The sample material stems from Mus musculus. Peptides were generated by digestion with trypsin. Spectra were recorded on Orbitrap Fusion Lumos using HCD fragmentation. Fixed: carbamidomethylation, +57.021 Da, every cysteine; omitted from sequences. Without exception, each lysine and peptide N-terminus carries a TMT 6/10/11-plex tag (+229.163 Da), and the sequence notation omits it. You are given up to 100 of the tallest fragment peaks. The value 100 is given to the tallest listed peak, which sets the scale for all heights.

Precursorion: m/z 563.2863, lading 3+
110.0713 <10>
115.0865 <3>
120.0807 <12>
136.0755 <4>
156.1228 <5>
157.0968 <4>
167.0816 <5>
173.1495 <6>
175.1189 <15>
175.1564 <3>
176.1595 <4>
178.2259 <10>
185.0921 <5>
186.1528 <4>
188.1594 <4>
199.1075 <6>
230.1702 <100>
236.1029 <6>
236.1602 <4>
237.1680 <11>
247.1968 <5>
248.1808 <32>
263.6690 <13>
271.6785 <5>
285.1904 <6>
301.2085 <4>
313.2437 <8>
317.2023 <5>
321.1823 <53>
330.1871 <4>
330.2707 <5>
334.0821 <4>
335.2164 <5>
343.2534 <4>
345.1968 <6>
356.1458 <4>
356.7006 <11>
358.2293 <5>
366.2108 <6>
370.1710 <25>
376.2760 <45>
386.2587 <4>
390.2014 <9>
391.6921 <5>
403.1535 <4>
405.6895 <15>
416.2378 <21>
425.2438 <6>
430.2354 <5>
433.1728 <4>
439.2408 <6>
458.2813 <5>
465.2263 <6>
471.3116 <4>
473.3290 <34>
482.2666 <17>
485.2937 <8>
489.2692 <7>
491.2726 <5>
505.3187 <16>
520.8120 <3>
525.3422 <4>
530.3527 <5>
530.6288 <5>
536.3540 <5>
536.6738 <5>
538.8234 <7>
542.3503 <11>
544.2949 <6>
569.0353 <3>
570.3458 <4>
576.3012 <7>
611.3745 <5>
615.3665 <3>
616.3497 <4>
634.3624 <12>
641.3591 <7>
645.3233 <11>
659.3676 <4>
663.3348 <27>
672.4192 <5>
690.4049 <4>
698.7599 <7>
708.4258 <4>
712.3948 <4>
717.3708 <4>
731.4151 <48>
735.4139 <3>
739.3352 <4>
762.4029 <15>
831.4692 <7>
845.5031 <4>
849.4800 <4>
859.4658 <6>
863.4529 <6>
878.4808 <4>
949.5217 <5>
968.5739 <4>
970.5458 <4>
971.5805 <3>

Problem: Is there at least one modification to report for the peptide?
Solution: Yes, this peptide carries phosphorylation on S3.

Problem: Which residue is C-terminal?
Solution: K (lysine).

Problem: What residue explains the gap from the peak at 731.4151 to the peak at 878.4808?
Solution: With a residue mass of 147.0684, phenylalanine (F) matches the gap of 147.0657.

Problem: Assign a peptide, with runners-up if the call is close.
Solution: RAS[Phospho]DAFPEEK, firm, 99%

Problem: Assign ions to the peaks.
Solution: 120.0807 = immonium F; 230.1702 = intact tag; 263.6690 = b3-H3PO4²⁺; 321.1823 = b4-H3PO4²⁺; 356.1458 = internal PEE; 356.7006 = b5-H3PO4²⁺; 366.2108 = y4²⁺; 370.1710 = b4²⁺; 376.2760 = y1; 405.6895 = b5²⁺; 430.2354 = b6-H3PO4²⁺; 505.3187 = y2; 530.6288 = precursor-H3PO4³⁺; 616.3497 = y3-H2O; 634.3624 = y3; 641.3591 = b4-H3PO4; 712.3948 = b5-H3PO4; 731.4151 = y4; 739.3352 = b4; 859.4658 = b6-H3PO4; 878.4808 = y5; 949.5217 = y6

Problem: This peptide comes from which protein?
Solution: Breast cancer type 1 susceptibility protein homolog (Brca1, P48754), residues 684 to 693.

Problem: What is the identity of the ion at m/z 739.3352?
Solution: Peak at m/z 739.3352, assigned b4: the first 4 residues (RASD), charge 1+.